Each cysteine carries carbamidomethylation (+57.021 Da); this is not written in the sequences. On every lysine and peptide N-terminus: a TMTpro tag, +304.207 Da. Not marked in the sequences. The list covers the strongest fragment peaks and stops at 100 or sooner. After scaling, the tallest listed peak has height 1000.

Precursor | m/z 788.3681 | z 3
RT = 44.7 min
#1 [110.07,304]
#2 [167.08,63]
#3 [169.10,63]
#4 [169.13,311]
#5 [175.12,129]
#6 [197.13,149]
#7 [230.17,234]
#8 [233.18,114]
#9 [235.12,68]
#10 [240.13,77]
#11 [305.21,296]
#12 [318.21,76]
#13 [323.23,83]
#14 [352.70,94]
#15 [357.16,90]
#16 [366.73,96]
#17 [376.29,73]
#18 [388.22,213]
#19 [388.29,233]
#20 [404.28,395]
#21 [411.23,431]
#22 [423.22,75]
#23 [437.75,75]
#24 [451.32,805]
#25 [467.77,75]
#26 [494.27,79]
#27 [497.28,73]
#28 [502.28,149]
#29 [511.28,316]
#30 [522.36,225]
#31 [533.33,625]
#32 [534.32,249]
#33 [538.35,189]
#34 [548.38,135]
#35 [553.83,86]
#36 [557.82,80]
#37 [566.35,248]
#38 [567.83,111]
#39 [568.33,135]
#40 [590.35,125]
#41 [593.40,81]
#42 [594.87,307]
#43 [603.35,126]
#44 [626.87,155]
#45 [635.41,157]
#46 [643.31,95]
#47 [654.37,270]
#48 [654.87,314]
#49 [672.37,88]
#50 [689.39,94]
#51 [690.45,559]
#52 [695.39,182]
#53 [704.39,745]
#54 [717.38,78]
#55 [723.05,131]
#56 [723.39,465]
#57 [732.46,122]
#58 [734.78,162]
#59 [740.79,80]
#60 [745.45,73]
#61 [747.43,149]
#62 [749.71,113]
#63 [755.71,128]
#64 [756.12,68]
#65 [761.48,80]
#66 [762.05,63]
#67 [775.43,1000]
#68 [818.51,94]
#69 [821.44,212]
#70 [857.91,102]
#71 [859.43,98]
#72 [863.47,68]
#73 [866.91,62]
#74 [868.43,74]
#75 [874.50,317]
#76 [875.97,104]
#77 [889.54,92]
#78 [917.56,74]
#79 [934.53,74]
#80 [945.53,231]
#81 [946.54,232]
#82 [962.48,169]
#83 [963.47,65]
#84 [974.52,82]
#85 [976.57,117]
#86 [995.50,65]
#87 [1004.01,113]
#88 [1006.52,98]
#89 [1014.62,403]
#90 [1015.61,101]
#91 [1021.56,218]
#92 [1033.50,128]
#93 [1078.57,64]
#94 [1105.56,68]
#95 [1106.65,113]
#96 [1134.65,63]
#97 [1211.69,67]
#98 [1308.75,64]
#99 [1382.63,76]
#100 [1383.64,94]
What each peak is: y1 = 451.32, y2 = 566.35, y3 = 695.39, b5 = 821.44, b5 2+ = 411.23, b6 = 934.53, b6 2+ = 467.77, b7 = 1021.56, b7 2+ = 511.28, b8 = 1134.65, b8 2+ = 567.83, b9 2+ = 603.35, b4-NH3 = 689.39, b7-H2O 2+ = 502.28, a8 = 1106.65, precursor-H3PO4 3+ = 755.71, intact tag = 305.21, b8 2+ 13C = 568.33
Likeliest peptide: RASSDLSIAS(ph)S(ph)EEDK
ID confidence: strong
Modifications: phosphorylation on S10 and phosphorylation on S11 | Calculated mass: 2362.0952 Da | Precursor error: -5.4 ppm | Backbone bonds with an ion: 8 of 14 | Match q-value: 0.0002 | Organism: Homo sapiens | Order not shown by the fragments: R1-D5, S10-E12

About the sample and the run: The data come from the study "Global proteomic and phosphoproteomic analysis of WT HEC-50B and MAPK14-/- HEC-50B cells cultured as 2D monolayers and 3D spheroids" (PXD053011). The material is from Homo sapiens. Conditions of this sample: strain: HEC-50B; material: cells; time: 12 days culture; extract: phosphopeptides (Fe-NTA enrichment); mixed conditions: wild type and MAPK14 knockout, 2D monolayer and 3D spheroid; fraction: 4. The digestion used trypsin. MS/MS on Orbitrap Exploris 480, fragmentation by HCD.